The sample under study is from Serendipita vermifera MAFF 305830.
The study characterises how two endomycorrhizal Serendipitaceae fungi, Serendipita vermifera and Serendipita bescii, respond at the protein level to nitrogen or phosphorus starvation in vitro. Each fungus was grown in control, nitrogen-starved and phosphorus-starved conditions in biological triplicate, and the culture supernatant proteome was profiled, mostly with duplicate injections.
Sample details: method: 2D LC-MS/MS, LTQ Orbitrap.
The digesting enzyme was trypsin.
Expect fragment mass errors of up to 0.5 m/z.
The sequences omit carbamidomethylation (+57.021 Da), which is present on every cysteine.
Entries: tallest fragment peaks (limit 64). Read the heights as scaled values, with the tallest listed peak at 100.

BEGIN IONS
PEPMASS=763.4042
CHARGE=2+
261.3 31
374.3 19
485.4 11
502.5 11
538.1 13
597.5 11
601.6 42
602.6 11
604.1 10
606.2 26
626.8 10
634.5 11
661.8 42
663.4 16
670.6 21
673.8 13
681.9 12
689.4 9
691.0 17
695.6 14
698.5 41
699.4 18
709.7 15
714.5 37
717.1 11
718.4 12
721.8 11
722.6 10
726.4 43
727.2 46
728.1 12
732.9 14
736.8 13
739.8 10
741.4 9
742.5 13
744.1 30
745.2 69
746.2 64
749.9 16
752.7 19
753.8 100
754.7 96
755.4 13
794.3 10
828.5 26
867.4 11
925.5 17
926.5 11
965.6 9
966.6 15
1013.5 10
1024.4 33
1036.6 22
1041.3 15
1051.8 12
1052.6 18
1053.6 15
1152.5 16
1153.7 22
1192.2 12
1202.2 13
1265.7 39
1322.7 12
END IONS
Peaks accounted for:
mz,ion
261.3,y3+
374.3,y4+
502.5,y5+
601.6,y6+
714.5,y7+
828.5,y8+
965.6,y9+
1052.6,y10+
1153.7,y11+
606.2,y12++
670.6,y13++
698.5,b7+
925.5,b9+
1024.4,b10+
1152.5,b11+
1265.7,b12+
1322.7,b13+
485.4,y5-NH3+
794.3,b8-H2O+
602.6,y6+ iso1
699.4,b7+ iso1
926.5,b9+ iso1
1053.6,y10+ iso1
Possible peptides:
* VSEGTSHNIVQIGGK, high, 99%
PTMs: none | Chemical formula: C64H108N20O23 | Calculated monoisotopic mass: 1524.7896 Da | Intensity explained: 35% | Bond coverage: 12 of 14 | From protein: Polysaccharide lyase family 14 protein (M408DRAFT_141651, A0A0C3BAH4) | Precursor neutral mass: 1524.794 Da